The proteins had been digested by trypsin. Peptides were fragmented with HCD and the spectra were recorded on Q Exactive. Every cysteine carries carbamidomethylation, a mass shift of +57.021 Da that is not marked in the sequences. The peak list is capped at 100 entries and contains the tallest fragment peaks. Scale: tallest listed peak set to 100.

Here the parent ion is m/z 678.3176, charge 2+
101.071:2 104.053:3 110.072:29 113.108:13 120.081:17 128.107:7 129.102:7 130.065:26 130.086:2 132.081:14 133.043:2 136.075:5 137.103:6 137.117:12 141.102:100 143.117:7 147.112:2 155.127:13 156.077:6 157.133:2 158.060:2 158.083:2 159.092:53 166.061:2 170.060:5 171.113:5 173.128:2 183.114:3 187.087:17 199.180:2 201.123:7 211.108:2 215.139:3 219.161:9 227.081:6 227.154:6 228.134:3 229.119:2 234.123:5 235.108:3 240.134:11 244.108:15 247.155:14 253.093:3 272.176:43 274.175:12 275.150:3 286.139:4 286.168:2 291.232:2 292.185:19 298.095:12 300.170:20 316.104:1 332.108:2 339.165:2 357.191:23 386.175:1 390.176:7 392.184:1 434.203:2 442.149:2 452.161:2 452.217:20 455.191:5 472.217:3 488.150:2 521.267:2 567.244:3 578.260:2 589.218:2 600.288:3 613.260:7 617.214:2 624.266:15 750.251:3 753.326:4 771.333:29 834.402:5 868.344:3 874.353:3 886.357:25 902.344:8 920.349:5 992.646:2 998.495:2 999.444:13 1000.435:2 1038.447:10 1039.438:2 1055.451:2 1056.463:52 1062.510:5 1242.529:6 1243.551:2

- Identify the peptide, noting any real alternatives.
  IWGLDFGDCHK[Label:13C(6)15N(2)]
ID confidence: secure, 99%

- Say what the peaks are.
  - 110.07: imm. H
- 120.08: imm. F
- 133.04: imm. C(cam)
- 137.12: y1-H2O
- 143.12: internal-GL-CO
- 155.13: y1
- 159.09: imm. W
- 171.11: internal-GL
- 201.12: internal-LD-CO
- 229.12: internal-LD
- 244.11: internal-WG
- 272.18: a2
- 274.18: y2-H2O
- 286.14: internal-GLD
- 292.19: y2
- 298.10: internal-CH
- 300.17: b2
- 357.19: b3
- 434.20: y3-H2O
- 452.22: y3
- 472.22: internal-WGLD
- 567.24: y4
- 613.26: y10-NH3 2+
- 624.27: y5
- 753.33: y6-H2O
- 771.33: y6
- 868.34: y7-H2O
- 886.36: y7
- 999.44: y8
- 1038.45: y9-H2O
- 1039.44: y9-NH3
- 1056.46: y9

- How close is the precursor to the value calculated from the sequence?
  The mass error is -1.0 ppm, as the calculated m/z is 678.3183.

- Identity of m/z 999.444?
  It is y8 at m/z 999.444: the last 8 residues (LDFGDCHK), charge 1+.

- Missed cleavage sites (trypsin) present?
  Count: 0.

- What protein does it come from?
  WD repeat-containing protein 3 (WDR3, Q9UNX4), residues 617 to 627.